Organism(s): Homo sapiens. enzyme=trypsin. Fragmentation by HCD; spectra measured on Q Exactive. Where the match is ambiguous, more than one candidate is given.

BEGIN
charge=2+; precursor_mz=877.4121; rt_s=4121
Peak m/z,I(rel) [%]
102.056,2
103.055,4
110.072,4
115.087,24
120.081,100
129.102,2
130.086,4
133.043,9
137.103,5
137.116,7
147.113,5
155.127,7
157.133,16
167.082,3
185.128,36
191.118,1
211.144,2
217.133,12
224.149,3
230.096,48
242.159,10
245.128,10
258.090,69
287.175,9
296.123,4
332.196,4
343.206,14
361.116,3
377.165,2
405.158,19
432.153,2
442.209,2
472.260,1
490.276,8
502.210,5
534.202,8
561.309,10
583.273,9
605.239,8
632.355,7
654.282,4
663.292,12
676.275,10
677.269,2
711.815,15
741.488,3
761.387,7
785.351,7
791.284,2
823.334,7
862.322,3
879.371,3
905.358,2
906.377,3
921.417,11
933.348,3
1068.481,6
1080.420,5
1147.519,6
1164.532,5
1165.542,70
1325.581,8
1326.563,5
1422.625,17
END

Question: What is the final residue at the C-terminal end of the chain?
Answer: K (lysine).

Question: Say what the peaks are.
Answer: 155.127 -> y1, 242.159 -> y2, 343.206 -> y3, 490.276 -> y4, 561.309 -> y5, 632.355 -> y6, 761.387 -> y7, 921.417 -> y8, 1068.481 -> y9, 1165.542 -> y10, 583.273 -> y10^2, 1325.581 -> y11, 663.292 -> y11^2, 1422.625 -> y12, 711.815 -> y12^2, 785.351 -> y13^2, 185.128 -> b2, 332.196 -> b3, 137.116 -> y1-H2O, 224.149 -> y2-H2O, 472.260 -> y4-H2O, 1147.519 -> y10-H2O, 654.282 -> y11-H2O^2, 157.133 -> a2, 217.133 -> int. FP-CO, 230.096 -> int. PC[Carbamidomethyl]-CO, 245.128 -> int. FP, 258.090 -> int. PC[Carbamidomethyl], 361.116 -> int. C[Carbamidomethyl]EA, 405.158 -> int. FPC[Carbamidomethyl], 432.153 -> int. C[Carbamidomethyl]EAA, 502.210 -> int. FPC[Carbamidomethyl]P, 534.202 -> int. PFC[Carbamidomethyl]E, 605.239 -> int. PFC[Carbamidomethyl]EA, 676.275 -> int. PFC[Carbamidomethyl]EAA, 791.284 -> int. PC[Carbamidomethyl]PFC[Carbamidomethyl]E, 102.056 -> imm(E), 120.081 -> imm(F), 133.043 -> imm(C(cam))

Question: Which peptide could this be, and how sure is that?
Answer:
  LAFPC[Carbamidomethyl]PFC[Carbamidomethyl]EAAFTSK[Label:13C(6)15N(2)]	99%

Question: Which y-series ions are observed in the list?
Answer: y1, y2, y3, y4, y5, y6, y7, y8, y9, y10, y11, y12 and y13.